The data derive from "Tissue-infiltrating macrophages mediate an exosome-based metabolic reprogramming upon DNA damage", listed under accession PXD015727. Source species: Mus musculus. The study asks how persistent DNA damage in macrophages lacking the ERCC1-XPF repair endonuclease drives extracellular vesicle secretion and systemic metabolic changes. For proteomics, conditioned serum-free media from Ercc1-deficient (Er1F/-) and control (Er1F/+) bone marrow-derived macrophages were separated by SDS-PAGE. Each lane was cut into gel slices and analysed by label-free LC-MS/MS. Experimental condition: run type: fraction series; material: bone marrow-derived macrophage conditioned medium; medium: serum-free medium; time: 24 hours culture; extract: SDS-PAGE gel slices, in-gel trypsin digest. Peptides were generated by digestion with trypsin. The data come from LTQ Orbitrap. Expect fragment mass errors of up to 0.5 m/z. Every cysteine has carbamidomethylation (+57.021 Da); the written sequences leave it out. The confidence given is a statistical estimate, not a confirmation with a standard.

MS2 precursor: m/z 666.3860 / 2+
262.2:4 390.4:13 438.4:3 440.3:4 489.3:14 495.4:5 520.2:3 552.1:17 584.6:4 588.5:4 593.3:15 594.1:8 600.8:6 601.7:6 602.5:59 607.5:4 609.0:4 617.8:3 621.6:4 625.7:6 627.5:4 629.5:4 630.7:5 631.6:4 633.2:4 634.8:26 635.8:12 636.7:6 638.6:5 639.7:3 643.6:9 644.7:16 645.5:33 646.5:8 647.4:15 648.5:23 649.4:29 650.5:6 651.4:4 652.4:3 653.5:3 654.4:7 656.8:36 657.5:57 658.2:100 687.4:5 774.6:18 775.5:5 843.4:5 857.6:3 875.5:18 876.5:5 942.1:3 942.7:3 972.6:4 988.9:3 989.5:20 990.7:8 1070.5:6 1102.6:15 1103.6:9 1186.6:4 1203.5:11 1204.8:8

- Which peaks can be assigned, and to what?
  602.5 [y11++], 657.5 [parent-H2O++], 645.5 [y6+], 989.5 [y9+], 875.5 [y8+], 774.6 [y7+], 552.1 [y10++], 593.3 [y11-H2O++], 1102.6 [y10+], 489.3 [y4+], 390.4 [y3+], 1203.5 [y11+], 1103.6 [y10+ 13C], 990.7 [y9+ 13C], 646.5 [y6+ 13C], 1070.5 [b10+], 876.5 [y8+ 13C], 495.4 [y9++], 843.4 [b8+], 687.4 [b6+], 775.5 [y7+ 13C], 262.2 [y2+], 627.5 [y6-H2O+], 972.6 [y9-NH3+], 440.3 [b4-NH3+], 1186.6 [y11-NH3+], 588.5 [y5+], 857.6 [y8-H2O+], 438.4 [y8++], 942.7 [b9+]

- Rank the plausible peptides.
  * KTLNTEGVVKSR	very high